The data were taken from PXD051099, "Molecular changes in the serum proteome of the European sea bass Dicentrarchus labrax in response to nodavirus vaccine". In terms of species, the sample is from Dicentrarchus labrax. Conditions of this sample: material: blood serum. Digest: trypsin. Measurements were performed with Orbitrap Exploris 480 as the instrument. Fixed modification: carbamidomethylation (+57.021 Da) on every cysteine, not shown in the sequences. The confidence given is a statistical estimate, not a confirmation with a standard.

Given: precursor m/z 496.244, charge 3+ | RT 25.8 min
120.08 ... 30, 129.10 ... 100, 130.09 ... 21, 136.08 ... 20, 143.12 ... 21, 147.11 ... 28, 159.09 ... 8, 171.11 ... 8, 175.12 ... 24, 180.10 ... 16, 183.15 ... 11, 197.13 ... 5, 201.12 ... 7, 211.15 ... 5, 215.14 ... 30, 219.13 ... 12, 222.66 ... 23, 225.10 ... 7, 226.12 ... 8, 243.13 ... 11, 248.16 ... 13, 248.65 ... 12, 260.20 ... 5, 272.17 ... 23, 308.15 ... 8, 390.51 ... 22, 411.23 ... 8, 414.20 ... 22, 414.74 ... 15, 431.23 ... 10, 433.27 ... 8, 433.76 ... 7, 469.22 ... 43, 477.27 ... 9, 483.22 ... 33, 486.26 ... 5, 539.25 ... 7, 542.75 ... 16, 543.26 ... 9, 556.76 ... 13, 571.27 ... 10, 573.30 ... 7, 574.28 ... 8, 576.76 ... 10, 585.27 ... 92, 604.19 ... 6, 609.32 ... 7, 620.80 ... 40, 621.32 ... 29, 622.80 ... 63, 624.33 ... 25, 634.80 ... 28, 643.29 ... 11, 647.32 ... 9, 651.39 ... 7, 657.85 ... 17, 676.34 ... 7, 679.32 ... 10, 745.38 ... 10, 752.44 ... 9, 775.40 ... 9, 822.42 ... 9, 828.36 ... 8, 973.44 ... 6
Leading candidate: GREYHQGHFGVIS
Certainty: 0.99
Modifications: none; Share of listed intensity explained: 24%; From protein: Alpha-2-macroglobulin (LOC127362165, A0A8P4G730); Protein positions: 699-711; Specificity: one end was not made by the enzyme; Order taken from the database: G1-H5, Q6-H8, I12-S13
Annotation: 219.13 (y2), 643.29 (b5), 483.22 (b8^2), 556.76 (b9^2), 585.27 (b10^2), 634.80 (b11^2), 201.12 (y2-H2O), 414.20 (y8-NH3^2), 120.08 (imm. F), 136.08 (imm. Y)